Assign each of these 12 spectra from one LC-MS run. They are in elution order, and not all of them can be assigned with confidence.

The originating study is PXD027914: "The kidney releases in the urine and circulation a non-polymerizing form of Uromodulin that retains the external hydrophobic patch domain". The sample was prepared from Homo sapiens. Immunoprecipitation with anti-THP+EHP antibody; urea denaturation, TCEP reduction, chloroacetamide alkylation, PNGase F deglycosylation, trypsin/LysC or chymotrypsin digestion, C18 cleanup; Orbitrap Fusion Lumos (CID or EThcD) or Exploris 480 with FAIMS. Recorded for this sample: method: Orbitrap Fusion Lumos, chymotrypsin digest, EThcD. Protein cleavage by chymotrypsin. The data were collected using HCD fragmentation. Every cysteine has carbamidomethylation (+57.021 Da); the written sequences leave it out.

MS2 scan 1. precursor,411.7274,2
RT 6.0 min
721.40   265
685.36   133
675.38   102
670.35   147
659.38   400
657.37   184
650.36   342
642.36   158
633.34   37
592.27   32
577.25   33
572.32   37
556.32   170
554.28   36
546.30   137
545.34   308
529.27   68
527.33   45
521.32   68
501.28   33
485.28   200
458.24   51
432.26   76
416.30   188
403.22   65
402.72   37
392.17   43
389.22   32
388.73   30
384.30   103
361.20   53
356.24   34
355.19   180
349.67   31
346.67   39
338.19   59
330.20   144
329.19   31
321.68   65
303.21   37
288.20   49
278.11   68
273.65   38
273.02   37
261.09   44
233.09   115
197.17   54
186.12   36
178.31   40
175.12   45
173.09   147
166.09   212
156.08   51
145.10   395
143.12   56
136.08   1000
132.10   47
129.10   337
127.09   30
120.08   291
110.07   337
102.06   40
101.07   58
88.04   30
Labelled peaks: {"102.06": "imm. E", "120.08": "imm. F", "145.10": "a2", "166.09": "y1", "173.09": "b2", "329.19": "b6++", "356.24": "internal RAK", "361.20": "y6++", "402.72": "precursor-H2O++", "403.22": "precursor-NH3++", "458.24": "b4", "485.28": "internal ERAK", "501.28": "a5", "521.32": "y4", "529.27": "b5", "633.34": "y5-NH3", "650.36": "y5", "657.37": "b6", "721.40": "y6"}
First choice: TAERAKF (prob. 95%)
Monoisotopic mass: 821.4396 Da | Protein: Isoform 2C2A of Collagen alpha-2(VI) chain (COL6A2, P12110-2) | Observed mass: 821.440 Da

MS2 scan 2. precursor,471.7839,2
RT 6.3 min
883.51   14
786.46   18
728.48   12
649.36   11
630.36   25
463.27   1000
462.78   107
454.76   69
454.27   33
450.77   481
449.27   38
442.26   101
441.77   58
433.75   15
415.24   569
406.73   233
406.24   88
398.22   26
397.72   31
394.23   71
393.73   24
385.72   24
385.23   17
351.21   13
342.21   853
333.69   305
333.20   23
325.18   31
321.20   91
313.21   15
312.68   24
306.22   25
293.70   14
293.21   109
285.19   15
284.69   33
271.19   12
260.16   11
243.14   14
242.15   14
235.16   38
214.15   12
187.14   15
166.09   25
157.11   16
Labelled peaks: {"242.15": "y2-H2O", "243.14": "y2-NH3", "260.16": "y2", "284.69": "b4++", "313.21": "b2", "333.20": "b5-H2O++", "333.69": "b5-NH3++", "342.21": "b5++", "393.73": "y6++", "397.72": "b6-NH3++", "406.24": "b6++", "462.78": "precursor-H2O++", "463.27": "precursor-NH3++", "630.36": "y5", "786.46": "y6"}
First choice: RRRVDQL (prob. 85%)
Monoisotopic mass: 941.5519 Da | Protein: Keratin, type II cytoskeletal 1 (KRT1, P04264) | Observed mass: 941.553 Da

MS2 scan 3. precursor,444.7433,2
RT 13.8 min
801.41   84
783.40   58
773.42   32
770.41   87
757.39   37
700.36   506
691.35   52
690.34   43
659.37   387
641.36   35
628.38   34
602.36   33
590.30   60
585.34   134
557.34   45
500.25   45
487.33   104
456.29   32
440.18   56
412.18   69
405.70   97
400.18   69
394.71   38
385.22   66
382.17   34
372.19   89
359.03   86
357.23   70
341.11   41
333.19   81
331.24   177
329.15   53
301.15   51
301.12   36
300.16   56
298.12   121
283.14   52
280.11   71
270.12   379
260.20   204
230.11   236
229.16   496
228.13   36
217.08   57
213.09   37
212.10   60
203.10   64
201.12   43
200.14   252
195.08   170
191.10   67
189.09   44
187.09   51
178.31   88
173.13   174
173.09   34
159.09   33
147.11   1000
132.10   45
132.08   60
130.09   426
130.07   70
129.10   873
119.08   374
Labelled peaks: {"132.10": "y1", "212.10": "b2-H2O", "213.09": "b2-NH3", "230.11": "b2", "260.20": "y2", "331.24": "y3", "385.22": "y8-H2O++", "487.33": "y5", "602.36": "y6", "641.36": "y7-H2O", "659.37": "y7", "757.39": "b8", "770.41": "y8-NH3"}
First choice: TQGDGVAKL (prob. 95%)
Monoisotopic mass: 887.4712 Da | Protein: Complement C3 (C3, P01024) | Observed mass: 887.472 Da

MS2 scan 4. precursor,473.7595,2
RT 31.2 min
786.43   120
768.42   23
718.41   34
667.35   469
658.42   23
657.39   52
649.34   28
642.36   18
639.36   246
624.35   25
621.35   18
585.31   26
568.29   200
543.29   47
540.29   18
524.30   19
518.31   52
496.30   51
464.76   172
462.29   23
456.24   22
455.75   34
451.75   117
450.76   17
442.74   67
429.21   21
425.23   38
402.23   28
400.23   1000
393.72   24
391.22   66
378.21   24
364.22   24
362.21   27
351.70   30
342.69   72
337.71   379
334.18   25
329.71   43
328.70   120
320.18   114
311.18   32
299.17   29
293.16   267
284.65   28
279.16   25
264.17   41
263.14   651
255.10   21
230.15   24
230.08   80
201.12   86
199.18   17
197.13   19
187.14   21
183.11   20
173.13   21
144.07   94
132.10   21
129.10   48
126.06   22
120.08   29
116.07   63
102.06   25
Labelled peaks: {"102.06": "imm. E", "116.07": "a1", "120.08": "imm. F", "144.07": "b1", "197.13": "internal VP", "255.10": "b2-H2O", "263.14": "y2", "284.65": "b4-NH3++", "293.16": "b4++", "334.18": "b5-NH3++", "337.71": "y5++", "342.69": "b5++", "362.21": "y3", "391.22": "b6++", "393.72": "y6-NH3++", "402.23": "y6++", "429.21": "b3", "464.76": "precursor-H2O++", "518.31": "y4", "568.29": "b4-NH3", "585.31": "b4", "657.39": "y5-NH3", "667.35": "b5-NH3", "786.43": "y6-NH3"}
First choice: (ac)-TERRVPF (prob. 98%)
Monoisotopic mass: 945.5032 Da | Protein: Heat shock protein beta-1 (HSPB1, P04792) | Observed mass: 945.504 Da

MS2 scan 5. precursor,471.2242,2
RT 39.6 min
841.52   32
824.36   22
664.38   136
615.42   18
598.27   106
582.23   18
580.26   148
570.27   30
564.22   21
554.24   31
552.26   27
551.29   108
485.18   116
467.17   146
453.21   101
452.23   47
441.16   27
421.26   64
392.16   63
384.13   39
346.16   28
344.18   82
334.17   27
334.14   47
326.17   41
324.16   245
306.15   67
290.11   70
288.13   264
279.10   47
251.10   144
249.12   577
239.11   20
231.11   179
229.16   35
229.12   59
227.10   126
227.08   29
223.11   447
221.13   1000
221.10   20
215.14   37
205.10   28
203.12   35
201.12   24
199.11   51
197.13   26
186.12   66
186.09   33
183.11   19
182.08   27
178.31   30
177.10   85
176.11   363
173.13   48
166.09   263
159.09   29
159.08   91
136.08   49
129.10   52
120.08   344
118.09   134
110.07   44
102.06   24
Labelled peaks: {"102.06": "imm. E", "110.07": "imm. H", "118.09": "y1", "229.12": "y2-H2O", "326.17": "y3-H2O", "344.18": "y3", "384.13": "b3", "467.17": "b4-H2O", "485.18": "b4", "570.27": "a5", "580.26": "b5-H2O", "598.27": "b5", "824.36": "b7"}
First choice: MDHTIPEV (prob. 65%)
Observed mass: 940.434 Da

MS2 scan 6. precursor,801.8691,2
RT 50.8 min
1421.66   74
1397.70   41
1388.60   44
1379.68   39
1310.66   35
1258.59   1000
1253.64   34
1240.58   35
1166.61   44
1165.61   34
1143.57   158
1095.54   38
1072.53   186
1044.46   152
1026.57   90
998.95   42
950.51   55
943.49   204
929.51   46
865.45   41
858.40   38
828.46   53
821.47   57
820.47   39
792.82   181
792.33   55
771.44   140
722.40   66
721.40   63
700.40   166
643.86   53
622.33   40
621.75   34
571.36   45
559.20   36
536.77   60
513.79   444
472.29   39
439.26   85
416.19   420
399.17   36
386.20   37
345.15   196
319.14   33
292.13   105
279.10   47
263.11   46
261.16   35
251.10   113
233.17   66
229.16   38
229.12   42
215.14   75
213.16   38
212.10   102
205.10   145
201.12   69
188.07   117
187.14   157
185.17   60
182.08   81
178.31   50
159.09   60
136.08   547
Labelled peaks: {"136.08": "imm. Y", "182.08": "y1", "187.14": "a2", "201.12": "internal IS", "215.14": "b2", "251.10": "internal DY-CO", "279.10": "internal DY", "345.15": "y2", "536.77": "b10++", "571.36": "b5", "700.40": "b6", "771.44": "b7", "828.46": "b8", "943.49": "b9", "1072.53": "b10", "1143.57": "b11", "1240.58": "b12-H2O", "1258.59": "b12", "1388.60": "y12", "1421.66": "b13"}
First choice: TISRIEAGDEADYY (prob. 99%)
Monoisotopic mass: 1601.7209 Da | Protein: Immunoglobulin lambda variable 3-12 (IGLV3-12, A0A075B6K2) | Observed mass: 1601.724 Da

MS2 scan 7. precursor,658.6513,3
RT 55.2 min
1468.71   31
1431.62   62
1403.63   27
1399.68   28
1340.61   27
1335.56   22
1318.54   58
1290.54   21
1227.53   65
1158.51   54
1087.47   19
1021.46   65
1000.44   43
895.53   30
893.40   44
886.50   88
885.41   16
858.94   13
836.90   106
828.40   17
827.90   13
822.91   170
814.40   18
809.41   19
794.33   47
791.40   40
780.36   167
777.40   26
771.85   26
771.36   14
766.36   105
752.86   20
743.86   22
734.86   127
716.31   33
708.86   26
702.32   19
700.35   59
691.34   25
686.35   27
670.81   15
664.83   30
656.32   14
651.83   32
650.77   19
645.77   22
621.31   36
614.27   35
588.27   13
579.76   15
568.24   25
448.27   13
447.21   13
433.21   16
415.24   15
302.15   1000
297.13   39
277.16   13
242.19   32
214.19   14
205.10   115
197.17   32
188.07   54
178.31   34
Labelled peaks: {"205.10": "y1", "214.19": "a2", "242.19": "b2", "302.15": "y2", "415.24": "y3", "621.31": "b12++", "664.83": "b13++", "691.34": "b14-H2O++", "700.35": "b14++", "771.36": "b15-H2O++", "771.85": "b15-NH3++", "780.36": "b15++", "827.90": "b16-H2O++", "828.40": "b16-NH3++", "836.90": "b16++", "1399.68": "b14"}
First choice: KIPERSGAGTEDSACIPW (prob. 90%)
Monoisotopic mass: 1972.9313 Da | Protein: Ceruloplasmin (CP, P00450) | Observed mass: 1972.932 Da

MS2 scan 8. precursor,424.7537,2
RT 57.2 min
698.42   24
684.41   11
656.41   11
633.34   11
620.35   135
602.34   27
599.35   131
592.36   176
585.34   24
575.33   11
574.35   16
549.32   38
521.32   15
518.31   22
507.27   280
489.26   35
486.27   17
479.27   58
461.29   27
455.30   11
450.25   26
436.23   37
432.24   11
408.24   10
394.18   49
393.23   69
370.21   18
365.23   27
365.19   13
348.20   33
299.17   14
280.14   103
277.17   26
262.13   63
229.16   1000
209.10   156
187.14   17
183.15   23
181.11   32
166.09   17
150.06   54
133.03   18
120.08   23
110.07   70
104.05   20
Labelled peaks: {"110.07": "imm. H", "181.11": "a2", "209.10": "b2", "229.16": "y2", "262.13": "b3-H2O", "280.14": "b3", "299.17": "internal AIGG", "365.23": "a4", "393.23": "b4", "432.24": "b5-H2O", "450.25": "b5", "479.27": "a6", "489.26": "b6-H2O", "507.27": "b6", "592.36": "a7", "602.34": "b7-H2O", "620.35": "b7"}
First choice: HAAIGGIPL (prob. 98%)
Monoisotopic mass: 847.4916 Da | Protein: Napsin-A (NAPSA, O96009) | Observed mass: 847.493 Da

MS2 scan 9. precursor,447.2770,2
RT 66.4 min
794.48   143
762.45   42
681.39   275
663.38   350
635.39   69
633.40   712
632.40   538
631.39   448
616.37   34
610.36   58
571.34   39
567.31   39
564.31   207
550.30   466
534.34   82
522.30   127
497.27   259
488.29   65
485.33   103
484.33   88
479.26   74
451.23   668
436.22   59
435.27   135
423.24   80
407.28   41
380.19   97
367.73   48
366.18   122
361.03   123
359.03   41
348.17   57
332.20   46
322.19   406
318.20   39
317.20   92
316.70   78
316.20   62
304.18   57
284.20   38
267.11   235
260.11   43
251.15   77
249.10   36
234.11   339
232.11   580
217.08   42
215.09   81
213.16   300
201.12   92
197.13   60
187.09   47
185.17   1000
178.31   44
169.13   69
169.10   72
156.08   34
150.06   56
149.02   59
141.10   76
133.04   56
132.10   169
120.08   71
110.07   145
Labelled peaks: {"110.07": "imm. H", "132.10": "y1", "185.17": "a2", "213.16": "b2", "284.20": "b3", "322.19": "internal ALH", "332.20": "b6++", "348.17": "internal HEV-H2O", "366.18": "internal HEV", "380.19": "internal LHE", "435.27": "internal LALH", "451.23": "internal ALHE", "479.26": "y4-H2O", "497.27": "y4", "534.34": "b5", "610.36": "y5", "635.39": "a6", "663.38": "b6", "681.39": "y6", "762.45": "b7", "794.48": "y7"}
First choice: VLALHEVL (prob. 98%)
Monoisotopic mass: 892.5382 Da | Protein: Atrial natriuretic peptide receptor 3 (NPR3, P17342) | Observed mass: 892.539 Da

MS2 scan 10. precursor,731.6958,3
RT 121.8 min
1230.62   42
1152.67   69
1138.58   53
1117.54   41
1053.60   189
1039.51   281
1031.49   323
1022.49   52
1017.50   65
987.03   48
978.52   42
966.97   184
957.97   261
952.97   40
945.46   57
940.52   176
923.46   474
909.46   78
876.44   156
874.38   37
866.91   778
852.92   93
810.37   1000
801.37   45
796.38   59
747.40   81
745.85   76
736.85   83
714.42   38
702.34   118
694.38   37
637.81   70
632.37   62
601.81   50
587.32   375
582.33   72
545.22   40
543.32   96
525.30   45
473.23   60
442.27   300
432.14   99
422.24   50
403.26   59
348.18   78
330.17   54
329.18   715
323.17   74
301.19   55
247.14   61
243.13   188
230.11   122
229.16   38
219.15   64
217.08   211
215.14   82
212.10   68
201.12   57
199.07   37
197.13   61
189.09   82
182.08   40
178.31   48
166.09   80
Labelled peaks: {"189.09": "internal ES-CO", "199.07": "internal ES-H2O", "201.12": "internal LS", "217.08": "internal ES", "243.13": "y2-H2O", "330.17": "y3-H2O", "348.18": "y3", "473.23": "b8++", "637.81": "b11++", "702.34": "b12++", "736.85": "b13-H2O++", "745.85": "b13++", "801.37": "b14-H2O++", "810.37": "b14++", "866.91": "b15++", "923.46": "b16++", "945.46": "b8", "957.97": "b17-H2O++", "966.97": "b17++", "1022.49": "b18-H2O++", "1031.49": "b18++", "1230.62": "y11-H2O"}
First choice: RRDMALSDVTEESEIISEL (prob. 99%)
Monoisotopic mass: 2192.0631 Da | Protein: Tissue alpha-L-fucosidase (FUCA1, P04066) | Observed mass: 2192.066 Da

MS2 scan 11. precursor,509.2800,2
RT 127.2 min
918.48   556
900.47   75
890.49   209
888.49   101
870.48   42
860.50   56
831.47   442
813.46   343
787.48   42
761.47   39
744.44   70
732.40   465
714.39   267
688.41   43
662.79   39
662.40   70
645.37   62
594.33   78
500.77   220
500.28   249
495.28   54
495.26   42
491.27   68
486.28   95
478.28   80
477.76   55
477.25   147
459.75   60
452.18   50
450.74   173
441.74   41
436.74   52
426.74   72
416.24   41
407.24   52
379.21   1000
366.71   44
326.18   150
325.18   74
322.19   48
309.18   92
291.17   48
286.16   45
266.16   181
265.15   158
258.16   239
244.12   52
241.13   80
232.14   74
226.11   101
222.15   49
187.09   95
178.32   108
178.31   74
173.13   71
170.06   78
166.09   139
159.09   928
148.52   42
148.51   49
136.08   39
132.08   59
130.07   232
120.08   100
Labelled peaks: -
First choice: unassigned
Observed mass: 1016.545 Da

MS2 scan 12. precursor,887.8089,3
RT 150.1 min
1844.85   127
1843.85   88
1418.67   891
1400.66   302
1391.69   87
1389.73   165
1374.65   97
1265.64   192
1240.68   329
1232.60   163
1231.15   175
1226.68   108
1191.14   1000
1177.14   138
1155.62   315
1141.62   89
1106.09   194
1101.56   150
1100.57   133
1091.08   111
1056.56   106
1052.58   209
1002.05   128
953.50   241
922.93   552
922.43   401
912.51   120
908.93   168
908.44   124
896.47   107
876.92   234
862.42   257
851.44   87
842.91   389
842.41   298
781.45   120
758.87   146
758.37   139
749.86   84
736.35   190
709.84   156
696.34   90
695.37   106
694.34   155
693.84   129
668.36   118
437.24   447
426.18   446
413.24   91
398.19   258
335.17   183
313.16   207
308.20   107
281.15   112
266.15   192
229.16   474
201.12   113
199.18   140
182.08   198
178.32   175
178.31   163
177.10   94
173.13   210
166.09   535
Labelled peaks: {"173.13": "a2", "182.08": "y1", "201.12": "b2", "281.15": "y2", "1002.05": "y18++", "1052.58": "y19++", "1056.56": "b19++", "1106.09": "b20++", "1155.62": "b21++", "1191.14": "b22++", "1231.15": "y22++", "1240.68": "b23++"}
First choice: SIDELTGEIRTVQVGLDREVVAVY (prob. 90%)
Monoisotopic mass: 2660.4021 Da | Protein: Cadherin-15 (CDH15, P55291) | Observed mass: 2660.405 Da